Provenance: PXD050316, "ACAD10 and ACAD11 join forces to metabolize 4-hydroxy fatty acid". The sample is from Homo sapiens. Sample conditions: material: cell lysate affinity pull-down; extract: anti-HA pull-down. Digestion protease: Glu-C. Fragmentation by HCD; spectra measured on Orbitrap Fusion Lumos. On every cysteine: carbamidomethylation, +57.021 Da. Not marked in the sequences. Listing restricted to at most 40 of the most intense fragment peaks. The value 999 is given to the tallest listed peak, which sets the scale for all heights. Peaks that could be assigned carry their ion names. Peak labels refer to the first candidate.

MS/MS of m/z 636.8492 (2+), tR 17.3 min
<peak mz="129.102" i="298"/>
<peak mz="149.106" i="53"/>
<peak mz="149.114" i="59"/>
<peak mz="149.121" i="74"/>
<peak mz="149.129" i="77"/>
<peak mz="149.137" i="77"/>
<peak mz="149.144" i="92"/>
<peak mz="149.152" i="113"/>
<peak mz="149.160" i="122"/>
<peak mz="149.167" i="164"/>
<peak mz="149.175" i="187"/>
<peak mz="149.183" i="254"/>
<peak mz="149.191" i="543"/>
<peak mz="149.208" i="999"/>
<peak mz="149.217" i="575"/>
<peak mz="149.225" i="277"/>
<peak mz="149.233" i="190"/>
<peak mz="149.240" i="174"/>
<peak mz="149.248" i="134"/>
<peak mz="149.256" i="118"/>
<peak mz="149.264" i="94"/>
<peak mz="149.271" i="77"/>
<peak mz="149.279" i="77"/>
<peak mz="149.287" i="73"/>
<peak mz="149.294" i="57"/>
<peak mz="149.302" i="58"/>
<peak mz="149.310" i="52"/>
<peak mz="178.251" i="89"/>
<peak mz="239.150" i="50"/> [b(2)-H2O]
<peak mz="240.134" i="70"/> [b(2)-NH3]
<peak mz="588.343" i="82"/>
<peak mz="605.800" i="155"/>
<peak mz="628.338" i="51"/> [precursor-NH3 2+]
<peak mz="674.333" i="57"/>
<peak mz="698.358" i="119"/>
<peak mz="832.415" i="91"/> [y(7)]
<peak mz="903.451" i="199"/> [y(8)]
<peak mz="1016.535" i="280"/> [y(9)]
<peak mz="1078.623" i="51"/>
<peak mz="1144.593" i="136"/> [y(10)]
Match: KQLAAENRLTE (90%)
Theoretical neutral mass: 1271.6834 Da
Share of listed intensity explained: 13%
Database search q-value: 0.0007
Neutral mass: 1271.684 Da
Order taken from the database: A5-E11